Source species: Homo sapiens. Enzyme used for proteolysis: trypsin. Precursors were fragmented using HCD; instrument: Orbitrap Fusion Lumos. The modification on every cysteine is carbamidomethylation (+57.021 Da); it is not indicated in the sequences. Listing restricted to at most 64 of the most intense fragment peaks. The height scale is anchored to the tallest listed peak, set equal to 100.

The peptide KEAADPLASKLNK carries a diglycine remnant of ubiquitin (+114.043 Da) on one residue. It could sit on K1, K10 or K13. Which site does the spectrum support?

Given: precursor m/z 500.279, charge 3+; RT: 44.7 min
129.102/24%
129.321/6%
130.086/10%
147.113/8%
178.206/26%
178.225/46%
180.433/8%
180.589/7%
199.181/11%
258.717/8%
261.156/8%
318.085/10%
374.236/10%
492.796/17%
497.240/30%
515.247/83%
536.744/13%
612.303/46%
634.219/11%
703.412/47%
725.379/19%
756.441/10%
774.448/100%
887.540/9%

It is on K10, making the peptide KEAADPLASK(+114.04)LNK. The ion evidence from y1 at 147.113 and y3 at 374.236 matches a modified K10 and not a modification on K13. The site that agrees with b5 at 515.247, y5 at 703.412 and y6 at 774.448 is K10 and not K1.

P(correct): 99%
Ion assignments: 147.113 y1, 261.156 y2, 374.236 y3, 703.412 y5, 774.448 y6, 887.540 y7, 492.796 y8++, 515.247 b5, 612.303 b6, 725.379 b7, 129.102 y1-H2O, 130.086 y1-NH3, 756.441 y6-H2O, 497.240 b5-H2O